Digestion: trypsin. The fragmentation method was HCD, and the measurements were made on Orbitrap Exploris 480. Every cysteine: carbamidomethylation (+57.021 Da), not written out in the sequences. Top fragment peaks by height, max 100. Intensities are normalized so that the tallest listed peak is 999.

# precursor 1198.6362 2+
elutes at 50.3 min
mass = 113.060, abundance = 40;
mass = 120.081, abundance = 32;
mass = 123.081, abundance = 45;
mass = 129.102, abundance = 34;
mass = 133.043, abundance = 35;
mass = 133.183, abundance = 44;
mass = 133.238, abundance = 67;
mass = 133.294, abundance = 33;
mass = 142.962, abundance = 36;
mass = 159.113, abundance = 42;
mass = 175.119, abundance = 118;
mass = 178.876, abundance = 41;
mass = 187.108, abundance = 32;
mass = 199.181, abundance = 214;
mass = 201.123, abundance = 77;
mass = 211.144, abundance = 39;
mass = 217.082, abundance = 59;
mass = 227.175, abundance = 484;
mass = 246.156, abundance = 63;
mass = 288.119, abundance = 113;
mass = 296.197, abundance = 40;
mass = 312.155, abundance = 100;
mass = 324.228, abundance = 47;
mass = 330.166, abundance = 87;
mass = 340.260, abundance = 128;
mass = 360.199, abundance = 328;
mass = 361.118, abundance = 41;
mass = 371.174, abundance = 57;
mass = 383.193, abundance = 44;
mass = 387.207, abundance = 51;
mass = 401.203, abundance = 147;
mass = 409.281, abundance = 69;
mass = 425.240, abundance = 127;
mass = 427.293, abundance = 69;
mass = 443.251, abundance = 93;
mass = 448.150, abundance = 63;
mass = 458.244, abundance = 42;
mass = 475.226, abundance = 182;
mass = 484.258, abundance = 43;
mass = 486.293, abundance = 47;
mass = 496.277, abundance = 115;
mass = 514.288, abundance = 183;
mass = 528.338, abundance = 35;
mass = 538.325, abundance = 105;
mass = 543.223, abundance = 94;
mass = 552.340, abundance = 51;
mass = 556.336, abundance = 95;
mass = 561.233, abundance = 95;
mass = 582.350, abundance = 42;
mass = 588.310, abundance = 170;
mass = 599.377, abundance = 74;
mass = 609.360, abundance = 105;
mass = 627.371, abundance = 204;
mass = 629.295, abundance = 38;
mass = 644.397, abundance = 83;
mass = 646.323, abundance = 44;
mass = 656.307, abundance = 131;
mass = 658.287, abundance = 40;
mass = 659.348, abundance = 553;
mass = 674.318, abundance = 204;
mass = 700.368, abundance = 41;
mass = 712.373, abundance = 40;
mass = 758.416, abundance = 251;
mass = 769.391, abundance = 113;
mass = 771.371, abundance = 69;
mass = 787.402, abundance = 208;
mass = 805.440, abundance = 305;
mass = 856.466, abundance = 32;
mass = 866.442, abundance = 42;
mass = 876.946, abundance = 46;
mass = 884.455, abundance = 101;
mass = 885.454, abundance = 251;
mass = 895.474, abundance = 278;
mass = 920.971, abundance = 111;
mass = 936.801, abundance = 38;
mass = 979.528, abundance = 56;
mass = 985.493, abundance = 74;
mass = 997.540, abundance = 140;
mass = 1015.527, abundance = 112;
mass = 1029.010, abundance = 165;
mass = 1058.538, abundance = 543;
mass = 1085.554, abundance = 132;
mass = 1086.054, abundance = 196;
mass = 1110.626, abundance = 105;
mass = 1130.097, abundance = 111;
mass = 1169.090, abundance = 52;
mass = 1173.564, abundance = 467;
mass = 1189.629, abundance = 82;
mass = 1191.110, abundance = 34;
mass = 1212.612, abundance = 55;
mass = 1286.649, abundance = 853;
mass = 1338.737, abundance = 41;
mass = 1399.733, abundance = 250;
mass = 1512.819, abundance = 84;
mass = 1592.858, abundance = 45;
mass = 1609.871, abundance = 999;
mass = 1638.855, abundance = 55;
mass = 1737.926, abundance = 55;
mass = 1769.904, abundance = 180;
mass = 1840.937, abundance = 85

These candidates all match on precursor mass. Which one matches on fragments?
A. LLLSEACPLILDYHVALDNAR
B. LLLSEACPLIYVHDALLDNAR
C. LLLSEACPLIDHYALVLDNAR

Choice A (LLLSEACPLILDYHVALDNAR). The b and y ion matches total 35 for A, 27 for B and 27 for C.

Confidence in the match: 99%
Explained peaks: 175.119 [y1+], 246.156 [y2+], 360.199 [y3+], 475.226 [y4+], 588.310 [y5+], 659.348 [y6+], 758.416 [y7+], 895.474 [y8+], 1058.538 [y9+], 1173.564 [y10+], 1286.649 [y11+], 1399.733 [y12+], 700.368 [y12++], 1512.819 [y13+], 1609.871 [y14+], 805.440 [y14++], 1769.904 [y15+], 885.454 [y15++], 1840.937 [y16+], 920.971 [y16++], 985.493 [y17++], 1029.010 [y18++], 1085.554 [y19++], 227.175 [b2+], 340.260 [b3+], 427.293 [b4+], 556.336 [b5+], 627.371 [b6+], 787.402 [b7+], 884.455 [b8+], 997.540 [b9+], 1110.626 [b10+], 1338.737 [b12+], 1638.855 [b14+], 1737.926 [b15+], 1592.858 [y14-NH3+], 876.946 [y15-NH3++], 409.281 [b4-H2O+], 538.325 [b5-H2O+], 609.360 [b6-H2O+], 769.391 [b7-H2O+], 866.442 [b8-H2O+], 979.528 [b9-H2O+], 199.181 [a2+], 528.338 [a5+], 599.377 [a6+], 1189.629 [p-H2O++], 201.123 [internal-LS], 211.144 [internal-PL], 217.082 [internal-SE], 288.119 [internal-SEA], 312.155 [internal-LSE-H2O], 324.228 [internal-PLI], 330.166 [internal-LSE], 361.118 [internal-EAC], 371.174 [internal-CPL], 401.203 [internal-LSEA], 443.251 [internal-LLSE], 448.150 [internal-SEAC], 484.258 [internal-CPLI], 552.340 [internal-PLILD], 133.043 [immonium C(cam)], 1086.054 [y19++ M+1]